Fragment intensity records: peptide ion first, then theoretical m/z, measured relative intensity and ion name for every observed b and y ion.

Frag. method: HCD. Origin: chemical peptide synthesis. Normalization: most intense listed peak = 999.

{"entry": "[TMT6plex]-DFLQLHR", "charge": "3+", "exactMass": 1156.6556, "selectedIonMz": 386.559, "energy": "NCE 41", "peaks": [[156.593, 40, "y2²⁺"], [175.119, 390, "y1"], [312.178, 140, "y2"], [345.197, 999, "b1"], [425.262, 110, "y3"], [492.266, 390, "b2"], [553.320, 50, "y4"], [605.350, 60, "b3"]]}

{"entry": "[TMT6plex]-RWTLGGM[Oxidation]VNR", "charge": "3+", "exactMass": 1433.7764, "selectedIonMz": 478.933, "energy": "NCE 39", "peaks": [[175.119, 999, "y1"], [193.639, 292, "b1²⁺"], [194.619, 15, "y3²⁺"], [286.679, 77, "b2²⁺"], [289.162, 200, "y2"], [337.203, 200, "b3²⁺"], [386.271, 154, "b1"], [388.230, 476, "y3"], [393.745, 77, "b4²⁺"], [422.256, 138, "b5²⁺"], [450.766, 768, "b6²⁺"], [524.284, 261, "b7²⁺"], [573.818, 31, "b8²⁺"], [592.287, 31, "y5"], [630.840, 77, "b9²⁺"], [649.309, 169, "y6"], [673.398, 46, "b3"], [843.504, 15, "b5"], [900.525, 61, "b6"]]}

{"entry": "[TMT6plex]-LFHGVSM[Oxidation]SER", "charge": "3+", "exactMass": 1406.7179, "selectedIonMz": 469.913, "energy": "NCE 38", "peaks": [[175.119, 250, "y1"], [304.162, 40, "y2"], [314.194, 689, "b3²⁺"], [342.705, 619, "b4²⁺"], [343.254, 380, "b1"], [391.194, 100, "y3"], [392.239, 50, "b5²⁺"], [435.755, 40, "b6²⁺"], [490.323, 999, "b2"], [538.229, 30, "y4"], [625.261, 130, "y5"], [627.382, 70, "b3"], [684.403, 90, "b4"], [724.329, 30, "y6"], [781.351, 50, "y7"]]}

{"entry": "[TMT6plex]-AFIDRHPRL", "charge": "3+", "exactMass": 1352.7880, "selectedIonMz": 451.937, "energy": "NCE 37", "peaks": [[132.102, 40, "y1"], [261.661, 110, "y4²⁺"], [288.203, 80, "y2"], [301.207, 509, "b1"], [339.712, 759, "y5²⁺"], [385.256, 839, "y3"], [397.225, 50, "y6²⁺"], [416.748, 959, "b5²⁺"], [448.276, 999, "b2"], [453.767, 60, "y7²⁺"], [485.277, 410, "b6²⁺"], [522.315, 460, "y4"], [527.301, 80, "y8²⁺"], [533.803, 190, "b7²⁺"], [561.360, 290, "b3"], [676.387, 839, "b4"], [832.488, 70, "b5"]]}

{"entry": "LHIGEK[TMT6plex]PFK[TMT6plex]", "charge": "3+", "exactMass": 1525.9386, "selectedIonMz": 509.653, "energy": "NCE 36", "peaks": [[251.150, 759, "b2"], [364.234, 120, "b3"], [376.276, 230, "y1"], [454.282, 30, "b6²⁺"], [489.331, 140, "y4²⁺"], [523.344, 50, "y2"], [553.852, 70, "y5²⁺"], [582.363, 999, "y6²⁺"], [620.397, 310, "y3"], [638.905, 999, "y7²⁺"], [707.435, 20, "y8²⁺"]]}

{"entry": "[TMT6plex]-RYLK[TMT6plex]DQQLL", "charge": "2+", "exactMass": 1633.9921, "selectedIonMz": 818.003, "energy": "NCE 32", "peaks": [[386.271, 50, "b1"], [501.303, 20, "y4"], [510.342, 50, "b4²⁺"], [567.855, 999, "b5²⁺"], [631.885, 90, "b6²⁺"], [695.914, 360, "b7²⁺"], [752.456, 300, "b8²⁺"], [973.588, 10, "y6"], [1086.672, 10, "y7"], [1134.703, 50, "b5"], [1249.735, 30, "y8"], [1262.762, 10, "b6"]]}

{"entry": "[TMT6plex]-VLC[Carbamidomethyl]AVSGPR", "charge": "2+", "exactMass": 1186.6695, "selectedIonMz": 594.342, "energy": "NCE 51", "peaks": [[175.119, 999, "y1"], [272.172, 394, "y2"], [329.193, 106, "y3"], [329.239, 833, "b1"], [416.225, 136, "y4"], [442.323, 620, "b2"], [515.294, 91, "y5"], [586.331, 91, "y6"], [602.353, 651, "b3"], [673.390, 257, "b4"], [772.459, 61, "b5"], [859.445, 91, "y8"]]}

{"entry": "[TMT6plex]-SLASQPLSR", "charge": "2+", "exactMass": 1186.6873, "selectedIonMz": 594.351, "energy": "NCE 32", "peaks": [[175.119, 310, "y1"], [262.151, 40, "y2"], [317.202, 200, "b1"], [430.286, 170, "b2"], [472.288, 160, "y4"], [501.323, 230, "b3"], [588.355, 250, "b4"], [600.346, 50, "y5"], [687.378, 170, "y6"], [716.414, 999, "b5"], [758.416, 290, "y7"], [813.467, 30, "b6"], [871.500, 290, "y8"], [926.551, 170, "b7"], [1013.583, 170, "b8"]]}

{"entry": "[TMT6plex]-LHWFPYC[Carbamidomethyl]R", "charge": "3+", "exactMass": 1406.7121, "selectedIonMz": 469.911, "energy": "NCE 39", "peaks": [[175.119, 150, "y1"], [240.660, 80, "b2²⁺"], [298.136, 70, "y4²⁺"], [333.700, 140, "b3²⁺"], [335.150, 70, "y2"], [343.254, 549, "b1"], [407.234, 20, "b4²⁺"], [480.313, 999, "b2"], [498.213, 160, "y3"], [595.266, 779, "y4"], [666.393, 40, "b3"], [742.334, 130, "y5"], [928.413, 30, "y6"]]}